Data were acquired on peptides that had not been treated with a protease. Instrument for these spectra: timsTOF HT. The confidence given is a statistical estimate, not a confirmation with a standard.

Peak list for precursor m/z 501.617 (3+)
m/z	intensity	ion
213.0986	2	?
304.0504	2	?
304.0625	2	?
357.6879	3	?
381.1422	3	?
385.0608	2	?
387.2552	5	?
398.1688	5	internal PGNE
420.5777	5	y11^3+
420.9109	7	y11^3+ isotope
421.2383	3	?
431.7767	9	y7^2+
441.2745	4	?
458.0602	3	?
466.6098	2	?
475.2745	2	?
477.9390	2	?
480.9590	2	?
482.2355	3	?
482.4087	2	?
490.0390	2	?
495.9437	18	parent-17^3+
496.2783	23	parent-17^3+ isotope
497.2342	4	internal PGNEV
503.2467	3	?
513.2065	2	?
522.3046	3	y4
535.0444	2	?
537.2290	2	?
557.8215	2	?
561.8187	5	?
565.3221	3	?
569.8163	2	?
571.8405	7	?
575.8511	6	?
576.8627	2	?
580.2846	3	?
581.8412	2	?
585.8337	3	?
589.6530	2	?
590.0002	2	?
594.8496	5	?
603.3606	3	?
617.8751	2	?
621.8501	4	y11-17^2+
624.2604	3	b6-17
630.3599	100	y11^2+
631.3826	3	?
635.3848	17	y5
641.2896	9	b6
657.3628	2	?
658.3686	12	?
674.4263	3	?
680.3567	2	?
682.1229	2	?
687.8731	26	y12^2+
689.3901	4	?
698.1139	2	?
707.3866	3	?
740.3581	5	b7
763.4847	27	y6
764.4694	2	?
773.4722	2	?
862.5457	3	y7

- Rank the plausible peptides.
  KDPGNEVKLRLYA, very high